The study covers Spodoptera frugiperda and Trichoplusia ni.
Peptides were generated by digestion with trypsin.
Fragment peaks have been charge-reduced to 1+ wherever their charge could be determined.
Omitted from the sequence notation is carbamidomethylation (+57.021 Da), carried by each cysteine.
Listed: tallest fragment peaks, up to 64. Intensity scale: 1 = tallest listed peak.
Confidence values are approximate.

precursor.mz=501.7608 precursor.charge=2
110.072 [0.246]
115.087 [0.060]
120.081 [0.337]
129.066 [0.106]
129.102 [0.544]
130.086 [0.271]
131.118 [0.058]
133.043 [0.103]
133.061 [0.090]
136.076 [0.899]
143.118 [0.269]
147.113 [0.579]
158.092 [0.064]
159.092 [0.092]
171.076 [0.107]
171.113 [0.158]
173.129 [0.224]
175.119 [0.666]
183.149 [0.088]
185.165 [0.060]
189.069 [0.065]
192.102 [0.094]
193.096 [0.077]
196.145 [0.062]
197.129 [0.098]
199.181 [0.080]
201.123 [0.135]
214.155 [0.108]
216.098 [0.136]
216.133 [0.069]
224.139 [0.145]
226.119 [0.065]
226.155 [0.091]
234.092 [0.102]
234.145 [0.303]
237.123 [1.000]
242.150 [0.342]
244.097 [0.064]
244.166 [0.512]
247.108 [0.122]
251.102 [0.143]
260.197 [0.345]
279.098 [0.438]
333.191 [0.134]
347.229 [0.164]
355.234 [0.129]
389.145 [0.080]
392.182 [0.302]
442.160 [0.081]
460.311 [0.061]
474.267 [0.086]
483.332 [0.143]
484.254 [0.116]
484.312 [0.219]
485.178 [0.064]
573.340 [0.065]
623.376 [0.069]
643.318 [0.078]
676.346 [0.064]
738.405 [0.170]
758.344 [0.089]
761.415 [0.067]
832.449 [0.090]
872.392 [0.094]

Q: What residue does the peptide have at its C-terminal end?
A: It is lysine (K).

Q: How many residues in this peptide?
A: Length: 8 residues.

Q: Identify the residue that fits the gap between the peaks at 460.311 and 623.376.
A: Subtraction gives 163.065, which matches the residue mass of tyrosine (Y) (163.063).

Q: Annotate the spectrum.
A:
mz,ion
129.102,y1-H2O
130.086,y1-NH3
136.076,imm(Y)
147.113,y1
216.133,y2-H2O
234.145,y2
237.123,a2
247.108,b2-H2O
347.229,y3
392.182,int. DYL
442.160,int. YDY
460.311,y4
623.376,y5
738.405,y6

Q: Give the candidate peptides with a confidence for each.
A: TYDYLISK, probability 99%

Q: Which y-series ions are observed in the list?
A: y1, y2, y3, y4, y5 and y6.